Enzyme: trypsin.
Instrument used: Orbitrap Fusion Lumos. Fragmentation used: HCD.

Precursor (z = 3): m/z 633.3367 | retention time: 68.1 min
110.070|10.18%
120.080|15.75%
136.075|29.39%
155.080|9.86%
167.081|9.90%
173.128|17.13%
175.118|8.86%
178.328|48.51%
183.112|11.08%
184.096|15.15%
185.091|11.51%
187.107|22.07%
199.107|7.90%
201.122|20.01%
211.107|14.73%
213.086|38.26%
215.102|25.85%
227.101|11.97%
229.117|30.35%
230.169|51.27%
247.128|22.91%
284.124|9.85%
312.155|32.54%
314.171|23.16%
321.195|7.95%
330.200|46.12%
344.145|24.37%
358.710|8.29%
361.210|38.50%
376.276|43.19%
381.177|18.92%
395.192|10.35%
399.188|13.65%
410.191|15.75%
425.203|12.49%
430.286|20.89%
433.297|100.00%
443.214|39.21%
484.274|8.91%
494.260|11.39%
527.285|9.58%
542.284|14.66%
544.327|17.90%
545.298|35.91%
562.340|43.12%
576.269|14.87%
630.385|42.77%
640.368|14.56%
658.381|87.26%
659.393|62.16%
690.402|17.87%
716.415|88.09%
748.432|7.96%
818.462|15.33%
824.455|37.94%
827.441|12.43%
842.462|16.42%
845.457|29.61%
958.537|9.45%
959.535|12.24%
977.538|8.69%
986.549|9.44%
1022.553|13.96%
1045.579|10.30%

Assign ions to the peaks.
y1 (376.276); y2 (433.297); y3 (562.340); y4 (659.393); y4^2 (330.200); y5 (716.415); y5^2 (358.710); y6 (845.457); y7 (958.537); y8 (1045.579); b2 (215.102); b3 (314.171); b4 (443.214); b5 (542.284); y3-H2O (544.327); y4-H2O^2 (321.195); y6-H2O (827.441); b4-H2O (425.203); a2 (187.107); GP internal (155.080); SL-CO internal (173.128); SL-H2O internal (183.112); PD-CO internal (185.091); PE-CO internal (199.107); SL internal (201.122); VE-H2O internal (211.107); PD internal (213.086); PE internal (227.101); VE internal (229.117); EGP internal (284.124); VPD internal (312.155); DVE internal (344.145); PDVS internal (399.188); intact tag (230.169)

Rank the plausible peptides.
VDVEVPDVSLEGPEGK(+229.16) - 99%

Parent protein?
Neuroblast differentiation-associated protein AHNAK (AHNAK, Q09666), residues 1290 to 1305.

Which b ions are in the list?
b2, b3, b4 and b5.

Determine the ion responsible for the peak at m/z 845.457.
m/z 845.457 is assigned as y6, that is, the last 6 residues (EGPEGK), charge 1+.